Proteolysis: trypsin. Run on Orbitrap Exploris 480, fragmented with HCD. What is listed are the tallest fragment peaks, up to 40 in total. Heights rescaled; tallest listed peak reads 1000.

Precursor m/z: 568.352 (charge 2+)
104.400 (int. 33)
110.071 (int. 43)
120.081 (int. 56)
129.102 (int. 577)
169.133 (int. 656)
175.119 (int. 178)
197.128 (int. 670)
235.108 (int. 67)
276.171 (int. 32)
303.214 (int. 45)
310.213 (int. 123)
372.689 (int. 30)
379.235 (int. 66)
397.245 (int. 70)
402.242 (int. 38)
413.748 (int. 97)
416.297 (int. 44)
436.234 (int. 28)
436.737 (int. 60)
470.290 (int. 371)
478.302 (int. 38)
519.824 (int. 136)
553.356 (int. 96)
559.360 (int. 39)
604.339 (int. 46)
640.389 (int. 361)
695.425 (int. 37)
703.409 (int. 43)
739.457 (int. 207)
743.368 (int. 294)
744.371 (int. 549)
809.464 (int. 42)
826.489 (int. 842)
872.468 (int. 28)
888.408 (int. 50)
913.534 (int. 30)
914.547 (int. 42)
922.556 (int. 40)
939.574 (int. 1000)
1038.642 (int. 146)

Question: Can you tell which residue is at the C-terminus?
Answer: R = arginine.

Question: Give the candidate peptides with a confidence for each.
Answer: PVISVSHLKR
Confidence: secure
Lower-ranked matches: none close

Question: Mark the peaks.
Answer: y8 939.574, y7 826.489, b2 197.128, a2 169.133, y8²⁺ 470.290, y5 640.389, y6 739.457, y1 175.119, y9 1038.642, y9²⁺ 519.824, b3 310.213, y7²⁺ 413.748, y4 553.356, b4 397.245, b4-H2O 379.235, y2 303.214, y3 416.297, imm(H) 110.071, y7-NH3 809.464, b5-H2O 478.302

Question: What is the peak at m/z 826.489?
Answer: It is y7 at m/z 826.489: the last 7 residues (SVSHLKR), charge 1+.

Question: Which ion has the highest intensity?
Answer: At m/z 939.574: y8, corresponding to the last 8 residues (ISVSHLKR), charge 1+.

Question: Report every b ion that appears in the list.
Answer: b2, b3 and b4.